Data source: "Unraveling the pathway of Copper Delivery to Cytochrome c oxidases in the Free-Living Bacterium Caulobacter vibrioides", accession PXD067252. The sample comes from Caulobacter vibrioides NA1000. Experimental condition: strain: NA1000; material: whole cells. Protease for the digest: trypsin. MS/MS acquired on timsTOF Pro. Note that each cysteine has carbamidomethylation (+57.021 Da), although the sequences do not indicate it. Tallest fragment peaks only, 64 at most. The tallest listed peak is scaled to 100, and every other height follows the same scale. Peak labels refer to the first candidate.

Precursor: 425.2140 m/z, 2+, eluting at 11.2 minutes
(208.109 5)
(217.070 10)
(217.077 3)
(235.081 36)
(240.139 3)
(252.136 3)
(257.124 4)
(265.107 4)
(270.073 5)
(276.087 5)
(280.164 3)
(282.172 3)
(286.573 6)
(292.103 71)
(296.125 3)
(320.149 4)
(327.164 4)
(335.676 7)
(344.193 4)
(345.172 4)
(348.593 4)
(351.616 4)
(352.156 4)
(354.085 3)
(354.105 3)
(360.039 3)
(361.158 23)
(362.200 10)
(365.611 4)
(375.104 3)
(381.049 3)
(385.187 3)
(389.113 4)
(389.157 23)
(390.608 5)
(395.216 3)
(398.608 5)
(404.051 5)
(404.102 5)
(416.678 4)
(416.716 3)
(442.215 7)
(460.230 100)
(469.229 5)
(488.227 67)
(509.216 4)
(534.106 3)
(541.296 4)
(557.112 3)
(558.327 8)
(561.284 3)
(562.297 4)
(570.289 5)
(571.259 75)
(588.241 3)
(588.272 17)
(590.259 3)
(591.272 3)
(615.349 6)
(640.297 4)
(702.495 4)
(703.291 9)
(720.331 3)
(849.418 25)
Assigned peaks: nothing assigned
Peptide: none found
Measured neutral mass: 848.413 Da